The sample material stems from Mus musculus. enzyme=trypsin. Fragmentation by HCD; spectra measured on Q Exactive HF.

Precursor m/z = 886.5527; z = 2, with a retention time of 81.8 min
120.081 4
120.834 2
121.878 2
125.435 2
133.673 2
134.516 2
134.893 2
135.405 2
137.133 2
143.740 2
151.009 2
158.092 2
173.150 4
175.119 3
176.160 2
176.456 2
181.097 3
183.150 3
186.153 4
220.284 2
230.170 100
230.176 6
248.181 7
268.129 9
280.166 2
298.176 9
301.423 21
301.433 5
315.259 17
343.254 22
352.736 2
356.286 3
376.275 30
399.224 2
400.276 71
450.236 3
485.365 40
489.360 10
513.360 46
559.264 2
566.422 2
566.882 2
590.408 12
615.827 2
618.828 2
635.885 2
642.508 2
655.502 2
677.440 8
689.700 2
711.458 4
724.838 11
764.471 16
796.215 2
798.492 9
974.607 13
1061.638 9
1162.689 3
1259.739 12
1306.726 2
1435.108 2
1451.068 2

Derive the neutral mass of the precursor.
By the relation M = (m/z − 1.00728) × 2, M is 1771.091 Da.

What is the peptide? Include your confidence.
[TMT6plex]-LGLPTSPLSSTLK[TMT6plex]
P(correct): 99%

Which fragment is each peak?
y1 +K[TMT6plex] (376.275); y2 +L (489.360); y3 +T (590.408); y4 +S (677.440); y5 +S (764.471); y7 +PL (974.607); y8 +S (1061.638); y9 +T (1162.689); y10 +P (1259.739); b1 +[TMT6plex]-L (343.254); b2 +G (400.276); b3 +L (513.360); b5 +PT (711.458); b6 +S (798.492); a1 (315.259); a3 (485.365); int(SPL-H2O) (280.166); int(SPL) (298.176); int(LPTS) (399.224); intact tag (230.170)

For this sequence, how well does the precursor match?
The calculated m/z comes out at 886.5503, for an error of +2.7 ppm.

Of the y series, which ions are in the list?
y1, y2, y3, y4, y5, y7, y8, y9 and y10.

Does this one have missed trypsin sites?
Missed sites: 0.

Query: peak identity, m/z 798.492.
For m/z 798.492, the assignment is b6: the first 6 residues (LGLPTS), charge 1+.